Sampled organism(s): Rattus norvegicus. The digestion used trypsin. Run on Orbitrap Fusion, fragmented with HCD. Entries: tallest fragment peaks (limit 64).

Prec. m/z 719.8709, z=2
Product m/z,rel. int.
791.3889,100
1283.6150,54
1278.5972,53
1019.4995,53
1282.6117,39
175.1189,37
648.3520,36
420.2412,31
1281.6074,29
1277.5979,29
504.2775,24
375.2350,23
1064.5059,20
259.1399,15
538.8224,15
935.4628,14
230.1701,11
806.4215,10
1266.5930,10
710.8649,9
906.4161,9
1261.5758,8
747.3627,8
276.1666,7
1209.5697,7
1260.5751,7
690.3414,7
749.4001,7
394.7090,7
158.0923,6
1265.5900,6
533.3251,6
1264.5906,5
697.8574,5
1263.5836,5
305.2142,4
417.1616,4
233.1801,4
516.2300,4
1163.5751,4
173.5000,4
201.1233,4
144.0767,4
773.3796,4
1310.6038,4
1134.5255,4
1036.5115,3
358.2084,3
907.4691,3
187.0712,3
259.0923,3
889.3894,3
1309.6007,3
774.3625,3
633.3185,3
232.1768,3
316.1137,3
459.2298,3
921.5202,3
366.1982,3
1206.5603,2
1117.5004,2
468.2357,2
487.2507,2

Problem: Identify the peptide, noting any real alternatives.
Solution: [TMTpro]-DLDTGEEVTR
Est. probability: 0.99
Other contenders: none found

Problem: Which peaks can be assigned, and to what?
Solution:
m/z 791.3889: y7
m/z 1019.4995: y9
m/z 175.1189: y1
m/z 648.3520: b3
m/z 420.2412: b1
m/z 504.2775: y4
m/z 375.2350: y3
m/z 1064.5059: b7
m/z 259.1399: y2-17
m/z 935.4628: b6
m/z 806.4215: b5
m/z 710.8649: precursor-18(2+)
m/z 906.4161: y8
m/z 276.1666: y2
m/z 690.3414: y6
m/z 749.4001: b4
m/z 158.0923: y1-17
m/z 533.3251: b2
m/z 305.2142: tag ion
m/z 417.1616: int(TGEE)
m/z 1163.5751: b8
m/z 201.1233: int(VT)
m/z 773.3796: y7-18
m/z 1036.5115: a7
m/z 358.2084: y3-17
m/z 907.4691: a6
m/z 187.0712: int(GE)
m/z 259.0923: int(EE)
m/z 889.3894: y8-17
m/z 774.3625: y7-17
m/z 633.3185: y5
m/z 316.1137: int(GEE)
m/z 487.2507: y4-17

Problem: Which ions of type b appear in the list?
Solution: b1, b2, b3, b4, b5, b6, b7 and b8.